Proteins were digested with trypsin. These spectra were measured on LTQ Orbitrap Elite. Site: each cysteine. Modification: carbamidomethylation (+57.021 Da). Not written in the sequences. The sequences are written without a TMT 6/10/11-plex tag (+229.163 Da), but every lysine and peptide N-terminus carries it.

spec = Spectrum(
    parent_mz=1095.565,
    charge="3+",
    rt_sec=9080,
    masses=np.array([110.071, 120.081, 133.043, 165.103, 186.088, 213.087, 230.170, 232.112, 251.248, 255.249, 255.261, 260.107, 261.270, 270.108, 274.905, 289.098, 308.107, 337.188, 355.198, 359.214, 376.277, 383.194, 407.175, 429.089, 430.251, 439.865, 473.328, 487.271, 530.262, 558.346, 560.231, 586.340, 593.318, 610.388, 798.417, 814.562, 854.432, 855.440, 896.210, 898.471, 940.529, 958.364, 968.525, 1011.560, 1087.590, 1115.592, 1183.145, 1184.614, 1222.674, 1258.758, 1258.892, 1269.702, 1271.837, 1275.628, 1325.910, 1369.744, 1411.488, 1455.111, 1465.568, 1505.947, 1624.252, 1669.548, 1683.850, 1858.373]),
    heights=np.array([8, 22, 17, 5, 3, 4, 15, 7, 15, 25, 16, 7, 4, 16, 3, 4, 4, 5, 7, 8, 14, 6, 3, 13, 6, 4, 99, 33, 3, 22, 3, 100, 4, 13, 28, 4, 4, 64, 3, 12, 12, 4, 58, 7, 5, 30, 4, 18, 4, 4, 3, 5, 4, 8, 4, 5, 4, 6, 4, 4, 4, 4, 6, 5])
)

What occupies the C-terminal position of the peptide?
Residue: lysine (K).

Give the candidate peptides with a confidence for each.
EAGVPDGLFCVVQGGAETGSLLCQHPK (very high)

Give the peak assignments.
y_1 +K at 376.277, y_2 +P at 473.328, y_3 +H at 610.388, y_5 +CQ at 898.471, y_6 +L at 1011.560, y_10 at 1369.744, b_1 +E at 359.214, b_2 +A at 430.251, b_3 +G at 487.271, b_4 +V at 586.340, b_6 +PD at 798.417, b_7 +G at 855.440, b_8 +L at 968.525, b_9 +F at 1115.592, b_10 +C at 1275.628, a_4 at 558.346, a_8 at 940.529, int(QG) at 186.088, int(PD) at 213.087, int(CV-CO) at 232.112, int(CV) at 260.107, int(PDG) at 270.108, int(CQ) at 289.098, int(FC) at 308.107, int(PDGL) at 383.194, int(FCV) at 407.175, int(PDGLF) at 530.262, Imm-H at 110.071, Imm-F at 120.081, Imm-C(cam) at 133.043, whole tag at 230.170

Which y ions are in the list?
y1, y2, y3, y5, y6 and y10.